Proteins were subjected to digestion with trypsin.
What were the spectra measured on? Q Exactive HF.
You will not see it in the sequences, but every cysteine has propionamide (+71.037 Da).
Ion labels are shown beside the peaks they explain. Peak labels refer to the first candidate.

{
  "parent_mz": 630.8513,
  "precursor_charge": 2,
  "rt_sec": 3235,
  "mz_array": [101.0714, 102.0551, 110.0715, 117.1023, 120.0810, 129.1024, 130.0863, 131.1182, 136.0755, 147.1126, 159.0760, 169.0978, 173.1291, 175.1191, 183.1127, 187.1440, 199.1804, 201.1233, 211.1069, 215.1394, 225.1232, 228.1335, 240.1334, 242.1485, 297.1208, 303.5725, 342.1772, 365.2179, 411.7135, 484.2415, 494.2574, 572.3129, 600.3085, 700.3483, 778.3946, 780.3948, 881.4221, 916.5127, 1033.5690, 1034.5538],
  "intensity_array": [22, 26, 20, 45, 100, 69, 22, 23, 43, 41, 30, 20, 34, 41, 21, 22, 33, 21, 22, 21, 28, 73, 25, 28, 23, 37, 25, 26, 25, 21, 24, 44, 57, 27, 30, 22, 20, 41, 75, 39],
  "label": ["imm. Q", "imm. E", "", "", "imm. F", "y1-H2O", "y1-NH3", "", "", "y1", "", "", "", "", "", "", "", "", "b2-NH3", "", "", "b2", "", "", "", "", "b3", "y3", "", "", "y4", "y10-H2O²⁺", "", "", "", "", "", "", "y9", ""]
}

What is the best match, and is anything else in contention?
#1 VQNAQLLEAFK | 0.99

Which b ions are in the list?
b2 and b3.

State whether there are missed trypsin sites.
None present.